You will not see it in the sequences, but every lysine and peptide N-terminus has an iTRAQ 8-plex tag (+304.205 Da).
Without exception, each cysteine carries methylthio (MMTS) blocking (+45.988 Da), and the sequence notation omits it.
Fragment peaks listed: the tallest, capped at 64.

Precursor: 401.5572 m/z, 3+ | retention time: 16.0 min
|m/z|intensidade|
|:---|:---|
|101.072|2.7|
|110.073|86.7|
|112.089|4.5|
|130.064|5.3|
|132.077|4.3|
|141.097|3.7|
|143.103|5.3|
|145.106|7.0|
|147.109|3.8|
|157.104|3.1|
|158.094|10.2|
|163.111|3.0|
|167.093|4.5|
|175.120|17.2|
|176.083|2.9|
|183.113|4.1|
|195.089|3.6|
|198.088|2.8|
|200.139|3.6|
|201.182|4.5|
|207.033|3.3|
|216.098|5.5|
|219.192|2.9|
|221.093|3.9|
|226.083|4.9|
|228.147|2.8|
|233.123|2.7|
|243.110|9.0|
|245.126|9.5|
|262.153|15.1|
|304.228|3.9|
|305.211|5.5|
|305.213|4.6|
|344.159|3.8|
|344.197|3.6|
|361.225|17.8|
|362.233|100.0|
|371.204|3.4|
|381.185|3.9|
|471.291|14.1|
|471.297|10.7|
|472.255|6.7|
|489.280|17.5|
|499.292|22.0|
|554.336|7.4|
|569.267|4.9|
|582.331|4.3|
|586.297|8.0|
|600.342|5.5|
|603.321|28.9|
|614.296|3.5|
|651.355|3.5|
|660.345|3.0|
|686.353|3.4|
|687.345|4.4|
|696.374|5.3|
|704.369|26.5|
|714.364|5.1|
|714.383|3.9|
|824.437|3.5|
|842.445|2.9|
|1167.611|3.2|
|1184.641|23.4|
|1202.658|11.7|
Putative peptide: GHTNQVSR
Estimated probability: 99%
Other possibilities: none
Formula: C42[13C]7H83N18[15N]O16
Share of listed intensity explained: 74%
Bonds covered: 7 of 7
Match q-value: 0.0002
Neutral mass: 1201.650 Da
Stretches of unproven order: none
Peak identities: 101.07: imm(Q) | 110.07: imm(H) | 112.09: imm(R-NH3) | 158.09: y1-NH3 | 175.12: y1 | 198.09: int TN-H2O | 216.10: int TN | 243.11: int NQ | 245.13: y2-NH3 | 262.15: y2 | 305.21: tag ion | 344.16: int TNQ | 344.20: y3-NH3 | 361.23: y3 | 362.23: b1 | 471.30: a2 | 472.26: y4-NH3 | 489.28: y4 | 499.29: b2 | 582.33: b3-H2O | 586.30: y5-NH3 | 600.34: b3 | 603.32: y5 | 686.35: y6-H2O | 687.35: y6-NH3 | 696.37: b4-H2O | 704.37: y6 | 714.38: b4 | 824.44: b5-H2O | 842.45: b5 | 1202.66: prec

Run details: Species of origin: Homo sapiens. Digest: trypsin. The peptides were measured on TripleTOF 5600.